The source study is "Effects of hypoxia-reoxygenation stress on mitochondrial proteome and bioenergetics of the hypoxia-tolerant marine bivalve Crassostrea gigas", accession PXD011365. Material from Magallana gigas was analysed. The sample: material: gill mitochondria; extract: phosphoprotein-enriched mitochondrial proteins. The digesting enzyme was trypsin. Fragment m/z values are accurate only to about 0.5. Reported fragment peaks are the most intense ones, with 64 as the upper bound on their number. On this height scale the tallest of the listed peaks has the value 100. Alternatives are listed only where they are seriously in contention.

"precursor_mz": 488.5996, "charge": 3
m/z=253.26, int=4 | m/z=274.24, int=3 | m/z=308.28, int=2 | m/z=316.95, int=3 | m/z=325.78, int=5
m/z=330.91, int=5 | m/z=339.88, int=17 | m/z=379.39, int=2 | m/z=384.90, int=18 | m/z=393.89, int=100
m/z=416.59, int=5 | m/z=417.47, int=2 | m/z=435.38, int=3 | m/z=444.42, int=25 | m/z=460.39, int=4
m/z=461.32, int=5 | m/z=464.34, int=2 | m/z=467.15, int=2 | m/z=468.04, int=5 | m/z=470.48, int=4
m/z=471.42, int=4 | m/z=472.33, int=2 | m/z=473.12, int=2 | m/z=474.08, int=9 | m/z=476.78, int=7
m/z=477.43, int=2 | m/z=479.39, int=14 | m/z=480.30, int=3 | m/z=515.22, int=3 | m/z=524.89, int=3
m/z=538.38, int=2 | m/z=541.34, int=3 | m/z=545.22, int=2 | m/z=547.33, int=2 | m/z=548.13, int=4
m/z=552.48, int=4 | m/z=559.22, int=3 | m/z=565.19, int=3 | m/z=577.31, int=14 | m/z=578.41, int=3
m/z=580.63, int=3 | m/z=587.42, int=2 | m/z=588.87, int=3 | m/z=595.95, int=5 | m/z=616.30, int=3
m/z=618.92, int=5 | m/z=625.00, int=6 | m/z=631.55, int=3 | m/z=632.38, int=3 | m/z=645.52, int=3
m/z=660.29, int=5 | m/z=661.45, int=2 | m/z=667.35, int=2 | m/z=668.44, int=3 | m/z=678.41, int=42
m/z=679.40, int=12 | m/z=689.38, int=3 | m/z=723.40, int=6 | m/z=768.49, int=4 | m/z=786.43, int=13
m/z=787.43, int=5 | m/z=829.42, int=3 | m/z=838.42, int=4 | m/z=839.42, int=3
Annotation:
b6^2 339.88
y7-H2O^2 384.90
y7^2 393.89
y8^2 444.42
b4 464.34
b5 577.31
b5 isotope 578.41
y5 632.38
b6 678.41
b6 isotope 679.40
y6 689.38
y7 786.43
y7 isotope 787.43
ID: SKFTITPGSEQIR (confident, 99%)
Mods: none
Theoretical neutral mass: 1462.7780 Da
Mass error: -0.7 ppm
Cleavages seen: 5 of 12
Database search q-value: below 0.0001